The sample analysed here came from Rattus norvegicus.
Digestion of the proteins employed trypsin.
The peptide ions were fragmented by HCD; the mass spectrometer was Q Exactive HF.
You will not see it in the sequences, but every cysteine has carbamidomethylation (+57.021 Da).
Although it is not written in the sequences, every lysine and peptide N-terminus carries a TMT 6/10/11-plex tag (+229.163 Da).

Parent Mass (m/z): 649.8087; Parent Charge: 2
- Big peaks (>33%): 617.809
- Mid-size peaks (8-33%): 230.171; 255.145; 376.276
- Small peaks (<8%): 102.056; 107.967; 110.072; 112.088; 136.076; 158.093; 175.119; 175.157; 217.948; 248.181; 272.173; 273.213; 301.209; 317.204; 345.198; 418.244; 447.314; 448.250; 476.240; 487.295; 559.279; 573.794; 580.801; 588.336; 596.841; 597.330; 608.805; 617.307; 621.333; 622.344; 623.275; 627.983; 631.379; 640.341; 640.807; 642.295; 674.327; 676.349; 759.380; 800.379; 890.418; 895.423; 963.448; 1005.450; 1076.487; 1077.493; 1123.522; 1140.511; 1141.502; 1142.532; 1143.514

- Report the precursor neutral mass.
  It comes to 1297.603 Da, via (m/z − 1.00728) × 2.

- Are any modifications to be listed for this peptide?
  Yes. Present: oxidation on M3.

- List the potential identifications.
  DMM[Oxidation]PGSYPR, 0.95

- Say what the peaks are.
  imm(R-NH3) (112.088); imm(Y) (136.076); y1-NH3 (158.093); y1 (175.119); tag ion (230.171); y2-NH3 (255.145); y2 (272.173); a1 (317.204); b1 (345.198); b2 (476.240); b3-CH4SO (559.279); p-CH4SO++ (617.809); b3 (623.275); p-H2O++ (640.807); y6 (676.349); y7-CH4SO (759.380); b6-CH4SO (800.379); y8-CH4SO (890.418); b7-CH4SO (963.448)